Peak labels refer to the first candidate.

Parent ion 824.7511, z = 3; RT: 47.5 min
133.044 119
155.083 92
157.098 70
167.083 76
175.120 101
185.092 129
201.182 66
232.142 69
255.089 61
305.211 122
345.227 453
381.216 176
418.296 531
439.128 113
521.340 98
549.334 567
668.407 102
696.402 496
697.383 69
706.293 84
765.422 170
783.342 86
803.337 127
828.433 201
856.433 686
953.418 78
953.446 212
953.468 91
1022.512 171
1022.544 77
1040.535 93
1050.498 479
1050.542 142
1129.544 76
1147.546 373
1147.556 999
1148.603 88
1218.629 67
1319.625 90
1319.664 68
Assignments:
175.120	y1 +R
232.142	y2 +G
345.227	y3 +I
783.342	y6 +C[Carbamidomethyl]YD
953.446	y8 +GL
1050.498	y9 +P
1147.556	y10 +P
1319.625	y12 +TA
418.296	b1 +[iTRAQ8plex]-L
549.334	b2 +M
696.402	b3 +F
856.433	b4 +C[Carbamidomethyl]
1129.544	y10-H2O
1022.512	b6-H2O
521.340	a2
668.407	a3
828.433	a4
157.098	int. PS-CO
185.092	int. PS
439.128	int. C[Carbamidomethyl]YD
133.044	immonium C(cam)
305.211	cleaved tag
Proposed peptide: [iTRAQ8plex]-LMFC[Carbamidomethyl]PSITAPPGLC[Carbamidomethyl]YDIGR
Est. probability: 0.99
Runners-up: nothing close
Error: -0.1 ppm; Explained intensity: 75%; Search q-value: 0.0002

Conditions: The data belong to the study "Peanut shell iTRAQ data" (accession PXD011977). Material from Arachis hypogaea was analysed. The digest was prepared with trypsin. Mass spectrometer used: TripleTOF 5600.